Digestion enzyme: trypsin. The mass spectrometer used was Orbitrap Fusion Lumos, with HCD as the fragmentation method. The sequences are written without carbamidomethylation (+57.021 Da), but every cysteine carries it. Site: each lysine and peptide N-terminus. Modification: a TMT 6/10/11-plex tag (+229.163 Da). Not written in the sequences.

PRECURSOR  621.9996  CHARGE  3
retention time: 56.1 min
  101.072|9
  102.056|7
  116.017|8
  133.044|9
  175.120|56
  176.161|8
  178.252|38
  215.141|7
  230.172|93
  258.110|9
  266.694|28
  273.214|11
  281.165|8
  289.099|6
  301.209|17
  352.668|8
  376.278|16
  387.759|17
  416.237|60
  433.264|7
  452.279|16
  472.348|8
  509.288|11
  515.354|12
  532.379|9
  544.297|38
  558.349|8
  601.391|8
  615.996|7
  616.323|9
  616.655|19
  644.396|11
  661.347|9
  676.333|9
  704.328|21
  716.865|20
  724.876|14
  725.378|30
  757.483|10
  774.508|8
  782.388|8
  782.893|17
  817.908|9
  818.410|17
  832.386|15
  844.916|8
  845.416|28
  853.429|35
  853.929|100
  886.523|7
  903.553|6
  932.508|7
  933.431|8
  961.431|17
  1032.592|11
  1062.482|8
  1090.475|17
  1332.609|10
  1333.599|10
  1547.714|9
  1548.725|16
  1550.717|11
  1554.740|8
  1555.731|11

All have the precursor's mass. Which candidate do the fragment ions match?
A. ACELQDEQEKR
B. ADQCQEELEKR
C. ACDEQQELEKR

Option: B; peptide: ADQCQEELEKR.

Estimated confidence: 0.99
Explained peaks: Imm-Q (101.072), Imm-E (102.056), Imm-C(cam) (133.044), y(1) (175.120), intact tag (230.172), int(QE) (258.110), y(2)++ (266.694), a(1) (273.214), int(QC) (289.099), b(1) (301.209), y(4)++ (387.759), b(2) (416.237), y(5)++ (452.279), y(2)-NH3 (515.354), y(2) (532.379), b(3) (544.297), precursor-H2O+++ (615.996), precursor-NH3+++ (616.323), precursor-NH3+++ 13C (616.655), y(3)-NH3 (644.396), a(4) (676.333), b(4) (704.328), y(9)++ (724.876), y(4)-NH3 (757.483), y(4) (774.508), y(10)++ (782.388), b(5) (832.386), y(5)-NH3 (886.523), y(5) (903.553), a(6) (933.431), b(6) (961.431), y(6) (1032.592), a(7) (1062.482), b(7) (1090.475), b(9) (1332.609)